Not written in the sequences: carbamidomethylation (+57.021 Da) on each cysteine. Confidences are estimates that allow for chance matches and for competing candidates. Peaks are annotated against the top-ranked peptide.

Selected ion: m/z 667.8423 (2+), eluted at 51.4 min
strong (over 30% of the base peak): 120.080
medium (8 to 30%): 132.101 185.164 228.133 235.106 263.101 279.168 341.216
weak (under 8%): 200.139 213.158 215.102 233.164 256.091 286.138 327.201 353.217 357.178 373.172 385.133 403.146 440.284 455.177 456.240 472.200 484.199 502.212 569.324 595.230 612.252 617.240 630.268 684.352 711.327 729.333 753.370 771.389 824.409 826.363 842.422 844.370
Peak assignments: immonium F (120.080), b3 (341.216), int(DF-CO) (235.106), y2 (279.168), y1 (132.101), a2 (185.164), int(DF) (263.101), int(VQ) (228.133), b2 (213.158), b4 (440.284), b8 (842.422), b8-H2O (824.409), b7-H2O (753.370), int(VD) (215.102), int(QVED) (472.200), b6 (684.352), b5 (569.324), int(DSAV) (373.172), b7 (771.389), int(EDSA) (403.146), int(VQ-CO) (200.139), int(VQV) (327.201), int(VQVE) (456.240), int(AVD) (286.138)
Plausible peptides: {"IVQVEDSAVDFI": "99%"}
Formula: C60H95N13O21
Error: -4.9 ppm
Matched intensity: 87%
Bonds covered: 9 of 11

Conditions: The proteins underwent trypsin digestion. Precursors were fragmented using HCD; instrument: Orbitrap Exploris 480.